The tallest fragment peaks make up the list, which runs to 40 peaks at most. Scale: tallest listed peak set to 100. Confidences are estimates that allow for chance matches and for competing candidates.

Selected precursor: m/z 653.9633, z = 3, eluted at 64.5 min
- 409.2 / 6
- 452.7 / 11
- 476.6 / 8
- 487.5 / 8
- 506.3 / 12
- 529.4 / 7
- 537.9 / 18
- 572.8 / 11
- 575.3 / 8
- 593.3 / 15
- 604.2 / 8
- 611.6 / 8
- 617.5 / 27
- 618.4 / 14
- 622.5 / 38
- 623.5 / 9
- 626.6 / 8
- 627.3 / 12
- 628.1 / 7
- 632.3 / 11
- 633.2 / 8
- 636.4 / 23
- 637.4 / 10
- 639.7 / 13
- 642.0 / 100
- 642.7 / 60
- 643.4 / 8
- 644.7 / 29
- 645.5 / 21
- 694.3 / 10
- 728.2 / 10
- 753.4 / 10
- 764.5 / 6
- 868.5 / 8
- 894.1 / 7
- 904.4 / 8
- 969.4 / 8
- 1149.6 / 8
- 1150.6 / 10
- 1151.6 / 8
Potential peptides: {"[TMT6plex]-TPTC[Carbamidomethyl]QSSTDC[Carbamidomethyl]SPYAR": 0.99}
Modified residues: a TMT 6/10/11-plex tag on the N-terminus, carbamidomethylation on C4 and carbamidomethylation on C10; Chemical formula: C76[13C]4H127N22[15N]O30S2; Calculated monoisotopic mass: 1958.8665 Da; Mass error: +0.8 ppm; Explained intensity: 27%; From protein: Kinesin-like protein KIF20A (KIF20A, O95235); Protein's organism: Homo sapiens
Ion assignments: 636.4 y11++, 537.9 b8-H2O++, 593.3 y5+, 627.3 y11-H2O++, 506.3 y4+, 452.7 b6++, 728.2 b11++, 753.4 y6+, 969.4 y8+, 904.4 b6+, 575.3 y5-H2O+, 604.2 b9++, 868.5 y7+, 529.4 b3+, 409.2 y3+

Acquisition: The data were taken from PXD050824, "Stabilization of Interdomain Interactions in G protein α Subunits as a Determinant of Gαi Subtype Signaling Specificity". The sample material stems from Homo sapiens. Protein digestion was performed with trypsin. Fragmentation: CID; instrument: Orbitrap Fusion. Expect fragment mass errors of up to 0.5 m/z.